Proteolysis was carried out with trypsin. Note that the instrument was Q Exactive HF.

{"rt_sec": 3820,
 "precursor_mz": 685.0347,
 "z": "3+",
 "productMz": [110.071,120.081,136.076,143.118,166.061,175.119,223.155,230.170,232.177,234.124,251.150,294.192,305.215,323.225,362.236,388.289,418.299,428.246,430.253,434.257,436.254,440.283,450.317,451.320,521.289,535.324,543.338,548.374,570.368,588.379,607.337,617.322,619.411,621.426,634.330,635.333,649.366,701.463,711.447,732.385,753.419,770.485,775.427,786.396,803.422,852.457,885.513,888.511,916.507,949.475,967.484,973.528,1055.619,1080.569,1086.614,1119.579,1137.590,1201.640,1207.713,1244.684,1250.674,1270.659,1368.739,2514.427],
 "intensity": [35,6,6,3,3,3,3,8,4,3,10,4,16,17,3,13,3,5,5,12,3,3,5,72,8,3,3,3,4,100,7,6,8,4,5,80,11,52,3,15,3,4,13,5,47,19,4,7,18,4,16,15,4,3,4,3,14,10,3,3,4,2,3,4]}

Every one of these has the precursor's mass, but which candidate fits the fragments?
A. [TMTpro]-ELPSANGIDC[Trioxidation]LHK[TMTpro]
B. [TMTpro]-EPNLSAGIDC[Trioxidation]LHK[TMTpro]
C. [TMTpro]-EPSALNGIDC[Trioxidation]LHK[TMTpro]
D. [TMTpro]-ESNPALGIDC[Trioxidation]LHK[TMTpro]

Candidate D. Ion matches (b and y): 12 for A, 12 for B, 12 for C and 17 for D.

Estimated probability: 90%
Peak labels: y2 = 588.379, b3 = 635.333, y1 = 451.320, y3 = 701.463, b5 = 803.422, immonium H = 110.071, y4 = 852.457, b6 = 916.507, y5 = 967.484, intact tag = 305.215, b7 = 973.528, b4 = 732.385, y7 = 1137.590, a5 = 775.427, b1 = 434.257, internal-LH = 251.150, b9 = 1201.640, b2 = 521.289, a6 = 888.511, a3 = 607.337, b3-H2O = 617.322, b5-NH3 = 786.396, y8 = 1250.674, y5-H2O = 949.475, y2-H2O = 570.368, b8 = 1086.614, internal-LH-CO = 223.155, y6 = 1080.569, y7-H2O = 1119.579